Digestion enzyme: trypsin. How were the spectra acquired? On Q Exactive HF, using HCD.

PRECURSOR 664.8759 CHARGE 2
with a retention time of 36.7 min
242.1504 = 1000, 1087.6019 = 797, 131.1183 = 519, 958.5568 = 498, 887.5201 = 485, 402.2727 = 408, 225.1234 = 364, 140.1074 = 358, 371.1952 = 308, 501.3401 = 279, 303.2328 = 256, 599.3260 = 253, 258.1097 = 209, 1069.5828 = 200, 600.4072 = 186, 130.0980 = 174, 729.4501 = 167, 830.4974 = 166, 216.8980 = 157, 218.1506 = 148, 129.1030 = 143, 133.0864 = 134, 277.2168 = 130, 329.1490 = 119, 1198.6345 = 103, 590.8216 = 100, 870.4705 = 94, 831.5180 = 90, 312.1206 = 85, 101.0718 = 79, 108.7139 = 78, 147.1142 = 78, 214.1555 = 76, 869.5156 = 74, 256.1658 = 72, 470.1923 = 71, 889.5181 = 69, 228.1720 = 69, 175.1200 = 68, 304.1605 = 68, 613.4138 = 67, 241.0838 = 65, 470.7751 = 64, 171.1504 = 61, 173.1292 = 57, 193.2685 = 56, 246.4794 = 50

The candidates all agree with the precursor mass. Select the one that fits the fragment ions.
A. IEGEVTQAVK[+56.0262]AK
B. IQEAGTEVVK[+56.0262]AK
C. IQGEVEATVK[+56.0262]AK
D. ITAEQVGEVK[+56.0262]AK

Answer: B, IQEAGTEVVK[+56.0262]AK.

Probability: 0.90
Peak assignments:
immonium Q	101.0718
y1-18	129.1030
y1	147.1142
a2	214.1555
y2	218.1506
b2-17	225.1234
int(K[+56.0262]A-28)	228.1720
b2	242.1504
int(K[+56.0262]A)	256.1658
int(QE)	258.1097
int(QEA)	329.1490
b3	371.1952
y3	402.2727
y9-18^2	470.7751
y4	501.3401
y11-18^2	599.3260
y5	600.4072
y6	729.4501
y7	830.4974
y8-18	869.5156
y8	887.5201
y9	958.5568
y10-18	1069.5828
y10	1087.6019
y11-17	1198.6345